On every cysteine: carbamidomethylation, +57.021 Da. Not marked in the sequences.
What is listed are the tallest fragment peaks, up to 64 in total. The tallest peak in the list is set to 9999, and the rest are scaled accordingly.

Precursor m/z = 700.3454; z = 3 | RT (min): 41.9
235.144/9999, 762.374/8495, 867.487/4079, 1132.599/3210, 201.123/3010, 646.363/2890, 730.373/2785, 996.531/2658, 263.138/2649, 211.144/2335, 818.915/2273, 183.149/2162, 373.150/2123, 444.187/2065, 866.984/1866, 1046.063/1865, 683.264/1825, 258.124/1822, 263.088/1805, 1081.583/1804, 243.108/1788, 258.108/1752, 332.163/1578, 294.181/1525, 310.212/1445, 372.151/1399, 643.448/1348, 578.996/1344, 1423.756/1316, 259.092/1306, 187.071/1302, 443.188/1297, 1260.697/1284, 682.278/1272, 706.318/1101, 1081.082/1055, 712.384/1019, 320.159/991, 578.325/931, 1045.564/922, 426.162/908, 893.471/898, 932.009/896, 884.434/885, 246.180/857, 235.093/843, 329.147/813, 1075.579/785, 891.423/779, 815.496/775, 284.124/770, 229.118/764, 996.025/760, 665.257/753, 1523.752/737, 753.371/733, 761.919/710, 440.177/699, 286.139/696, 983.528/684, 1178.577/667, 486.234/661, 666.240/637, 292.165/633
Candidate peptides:
1. SLMMLPADM[+15.9949]SLVQDKEFK: strong, 90%
Modified residues: oxidation on M9
Calculated mass: 2098.0149 Da
Precursor error: -0.2 ppm
Explained intensity: 22%
Measured neutral mass: 2098.014 Da
Residues whose order the peaks leave open: S1-L2, P6-L11, V12-E16, F17-K18
Assigned peaks: b2 = 201.123, y2 = 294.181, b3 = 332.163, y13-CH4SO++ = 730.373, y13-H2O++ = 753.371, y13++ = 762.374, y14++ = 818.915, y15++ = 884.434, y7 = 893.471, y9-H2O = 1075.579, y13 = 1523.752
Probable co-eluting peptide: YVGEWAVEEPIVYKGMEGDKGLVVK (4+, m/z 699.61): y2 = 246.180, b2 = 263.138, b3 = 320.159, y6 = 643.448, b6 = 706.318, y8 = 815.496, y11 = 1132.599, y12 = 1260.697, y13 = 1423.756

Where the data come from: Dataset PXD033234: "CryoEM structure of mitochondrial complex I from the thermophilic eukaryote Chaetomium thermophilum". This sample is of Thermochaetoides thermophila origin. Conditions of this sample: material: purified mitochondrial complex I. The enzyme used for digestion was trypsin. The spectra come from Orbitrap Fusion Lumos, and fragmentation was by HCD.